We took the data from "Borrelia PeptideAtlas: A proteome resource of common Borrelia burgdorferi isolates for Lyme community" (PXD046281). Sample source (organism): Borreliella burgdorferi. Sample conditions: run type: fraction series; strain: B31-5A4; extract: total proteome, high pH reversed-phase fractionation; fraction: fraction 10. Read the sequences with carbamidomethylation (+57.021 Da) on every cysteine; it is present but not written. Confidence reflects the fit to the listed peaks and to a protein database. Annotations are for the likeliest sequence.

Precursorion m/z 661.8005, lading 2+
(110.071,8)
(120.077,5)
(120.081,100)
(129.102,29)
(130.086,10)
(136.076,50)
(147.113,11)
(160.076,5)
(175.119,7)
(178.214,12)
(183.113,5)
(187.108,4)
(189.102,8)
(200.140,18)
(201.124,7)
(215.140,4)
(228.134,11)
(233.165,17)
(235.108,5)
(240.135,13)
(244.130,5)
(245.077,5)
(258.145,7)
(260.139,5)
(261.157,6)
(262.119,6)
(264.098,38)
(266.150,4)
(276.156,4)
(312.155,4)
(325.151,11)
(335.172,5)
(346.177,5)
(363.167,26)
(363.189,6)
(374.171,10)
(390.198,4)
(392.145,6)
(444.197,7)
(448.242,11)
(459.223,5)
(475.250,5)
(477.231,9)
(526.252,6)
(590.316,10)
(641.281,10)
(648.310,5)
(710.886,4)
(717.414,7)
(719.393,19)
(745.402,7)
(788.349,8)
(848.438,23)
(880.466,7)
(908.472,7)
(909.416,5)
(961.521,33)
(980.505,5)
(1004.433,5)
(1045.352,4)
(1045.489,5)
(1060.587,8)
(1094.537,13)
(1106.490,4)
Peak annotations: none made
Possible peptides: unidentified